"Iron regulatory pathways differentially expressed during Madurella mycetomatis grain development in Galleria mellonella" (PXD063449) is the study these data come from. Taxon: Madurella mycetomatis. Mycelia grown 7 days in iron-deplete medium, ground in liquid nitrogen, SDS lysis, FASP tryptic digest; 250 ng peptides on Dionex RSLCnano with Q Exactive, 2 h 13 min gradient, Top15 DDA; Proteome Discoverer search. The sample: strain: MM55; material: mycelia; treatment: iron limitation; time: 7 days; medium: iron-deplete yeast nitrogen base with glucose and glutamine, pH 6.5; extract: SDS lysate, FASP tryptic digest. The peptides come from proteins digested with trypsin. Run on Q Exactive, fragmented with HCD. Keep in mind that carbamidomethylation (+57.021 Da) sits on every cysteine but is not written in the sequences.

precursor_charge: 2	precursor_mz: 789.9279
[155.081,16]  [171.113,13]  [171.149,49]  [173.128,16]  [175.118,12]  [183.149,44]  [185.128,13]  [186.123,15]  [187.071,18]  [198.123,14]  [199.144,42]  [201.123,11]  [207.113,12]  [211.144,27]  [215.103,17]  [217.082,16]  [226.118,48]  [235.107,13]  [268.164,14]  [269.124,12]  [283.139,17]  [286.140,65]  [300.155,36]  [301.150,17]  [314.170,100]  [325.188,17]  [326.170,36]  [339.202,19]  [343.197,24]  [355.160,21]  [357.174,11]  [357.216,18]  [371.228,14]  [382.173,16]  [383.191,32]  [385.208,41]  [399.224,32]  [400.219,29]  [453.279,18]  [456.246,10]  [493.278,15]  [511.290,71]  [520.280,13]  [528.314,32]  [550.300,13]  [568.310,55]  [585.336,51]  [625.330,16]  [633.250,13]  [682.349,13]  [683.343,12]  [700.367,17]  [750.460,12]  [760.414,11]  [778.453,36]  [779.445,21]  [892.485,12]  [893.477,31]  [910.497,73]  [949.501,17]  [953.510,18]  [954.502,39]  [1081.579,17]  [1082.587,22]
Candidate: VVDALGNPIDGKGPIN
ID confidence: high
Modifications: none | Formula: C69H115N19O23 | Calculated monoisotopic mass: 1577.8413 Da | Explained intensity: 68% | Source protein: ATP synthase subunit alpha (MMYC01_208904, A0A175VRU2) | Residues: 149-164 | Organism: Madurella mycetomatis | Neutral mass: 1577.841 Da | Residues the ladder does not order: L5-N7, P8-I9, P14-N16
Matched peaks: 155.081 -> int GP; 171.113 -> int LG; 171.149 -> a2; 183.149 -> int PI-CO; 185.128 -> int AL; 186.123 -> int GK; 187.071 -> int DA; 199.144 -> b2; 211.144 -> int PI; 215.103 -> int VD; 268.164 -> int GPI; 269.124 -> int GNP; 286.140 -> int VDA; 300.155 -> int DAL; 301.150 -> int DGK; 314.170 -> b3; 325.188 -> y3-H2O; 326.170 -> y3-NH3; 343.197 -> y3; 357.174 -> int DALG; 357.216 -> a4; 383.191 -> y4-NH3; 385.208 -> b4; 399.224 -> int VDAL; 400.219 -> y4; 511.290 -> y5-NH3; 528.314 -> y5; 568.310 -> y6-NH3; 585.336 -> y6; 682.349 -> y7-H2O; 683.343 -> y7-NH3; 700.367 -> y7; 892.485 -> y9-H2O; 893.477 -> y9-NH3; 910.497 -> y9